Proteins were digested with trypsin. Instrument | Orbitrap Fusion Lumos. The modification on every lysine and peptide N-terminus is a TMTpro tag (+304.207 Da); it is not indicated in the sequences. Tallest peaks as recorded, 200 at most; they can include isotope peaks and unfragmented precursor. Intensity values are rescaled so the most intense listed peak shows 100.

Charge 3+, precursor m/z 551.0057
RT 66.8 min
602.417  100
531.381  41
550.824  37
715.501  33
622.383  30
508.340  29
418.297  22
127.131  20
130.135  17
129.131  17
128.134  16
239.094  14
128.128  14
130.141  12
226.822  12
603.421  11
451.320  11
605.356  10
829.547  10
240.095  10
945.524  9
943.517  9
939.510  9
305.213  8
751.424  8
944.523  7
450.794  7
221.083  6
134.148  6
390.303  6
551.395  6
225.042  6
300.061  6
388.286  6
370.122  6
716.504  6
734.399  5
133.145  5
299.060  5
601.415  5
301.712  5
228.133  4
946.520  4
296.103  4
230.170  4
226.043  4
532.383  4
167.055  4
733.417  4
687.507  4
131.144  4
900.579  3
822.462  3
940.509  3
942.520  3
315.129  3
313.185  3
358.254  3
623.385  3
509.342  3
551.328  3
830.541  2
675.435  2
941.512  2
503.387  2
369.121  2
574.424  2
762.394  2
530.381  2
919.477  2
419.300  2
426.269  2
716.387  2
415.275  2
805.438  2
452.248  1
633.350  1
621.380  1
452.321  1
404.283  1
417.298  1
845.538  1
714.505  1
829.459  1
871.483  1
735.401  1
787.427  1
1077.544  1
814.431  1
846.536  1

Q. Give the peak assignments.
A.
| m/z | ion |
|---|---|
| 451.32 | y1+ |
| 508.34 | y2+ |
| 622.38 | y3+ |
| 751.42 | y4+ |
| 822.46 | y5+ |
| 418.30 | b1+ |
| 531.38 | b2+ |
| 602.42 | b3+ |
| 715.50 | b4+ |
| 829.55 | b5+ |
| 900.58 | b6+ |
| 605.36 | y3-NH3+ |
| 733.42 | y4-H2O+ |
| 734.40 | y4-NH3+ |
| 805.44 | y5-NH3+ |
| 919.48 | y6-NH3+ |
| 390.30 | a1+ |
| 503.39 | a2+ |
| 574.42 | a3+ |
| 687.51 | a4+ |
| 228.13 | int. IN |
| 315.13 | int. NAE |
| 305.21 | tag ion |
| 127.13 | tag reporter |
| 128.13 | tag reporter |
| 128.13 | tag reporter |
| 129.13 | tag reporter |
| 130.14 | tag reporter |
| 130.14 | tag reporter |
| 131.14 | tag reporter |
| 133.15 | tag reporter |
| 134.15 | tag reporter |
| 419.30 | b1+ isotope |
| 452.32 | y1+ isotope |
| 509.34 | y2+ isotope |
| 532.38 | b2+ isotope |
| 603.42 | b3+ isotope |
| 623.39 | y3+ isotope |
| 716.50 | b4+ isotope |
| 735.40 | y4-NH3+ isotope |

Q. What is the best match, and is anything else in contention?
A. LIAINAENGK
ID confidence: very strong

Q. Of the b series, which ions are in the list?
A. b1, b2, b3, b4, b5 and b6.

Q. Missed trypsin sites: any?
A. Count: 0.